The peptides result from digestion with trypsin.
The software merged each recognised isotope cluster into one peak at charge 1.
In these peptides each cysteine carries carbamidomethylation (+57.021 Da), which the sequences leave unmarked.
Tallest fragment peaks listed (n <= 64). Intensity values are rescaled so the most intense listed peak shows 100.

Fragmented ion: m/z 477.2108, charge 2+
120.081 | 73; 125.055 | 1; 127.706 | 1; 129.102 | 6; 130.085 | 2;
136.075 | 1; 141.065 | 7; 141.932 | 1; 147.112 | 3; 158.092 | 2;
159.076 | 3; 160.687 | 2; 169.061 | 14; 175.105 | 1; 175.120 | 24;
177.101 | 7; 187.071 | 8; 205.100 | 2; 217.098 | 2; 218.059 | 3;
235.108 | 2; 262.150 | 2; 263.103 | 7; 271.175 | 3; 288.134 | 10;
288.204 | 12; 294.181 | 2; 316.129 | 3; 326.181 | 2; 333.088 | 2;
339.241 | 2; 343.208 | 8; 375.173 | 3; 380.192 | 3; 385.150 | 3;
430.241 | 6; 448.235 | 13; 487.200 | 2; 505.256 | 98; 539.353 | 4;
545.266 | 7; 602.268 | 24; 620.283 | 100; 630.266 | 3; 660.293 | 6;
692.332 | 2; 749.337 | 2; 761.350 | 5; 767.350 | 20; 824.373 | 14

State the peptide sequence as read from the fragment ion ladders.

At charge 2+, a precursor m/z of 477.2108 gives a neutral mass of 952.407 Da.

y series | from C-terminus | start H2O + H+ (19.018):
y1 175.120: +156.102 = R
y2 288.204: +113.084 = L/I
y3 448.235: +160.031 = C(+57.02)
y4 505.256: +57.021 = G
y5 620.283: +115.027 = D
y6 767.350: +147.067 = F
y7 824.373: +57.023 = G
Last y -> MH+ (whole peptide): 129.04 = E

The assignment is EGFDGCIR, and calculation gives its mass as 952.407 Da. Telling L from I takes more than these masses.

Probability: 0.99
Peak labels: 120.081 is imm F | 158.092 is y1-17 | 159.076 is a2 | 169.061 is b2-18 | 175.120 is y1 | 187.071 is b2 | 218.059 is int(GC) | 235.108 is int(FD-28) | 263.103 is int(FD) | 271.175 is y2-17 | 288.204 is y2 | 316.129 is b3-18 | 333.088 is int(DGC) | 375.173 is y6-18(2+) | 448.235 is y3 | 505.256 is y4 | 602.268 is y5-18 | 620.283 is y5 | 749.337 is y6-18 | 767.350 is y6 | 824.373 is y7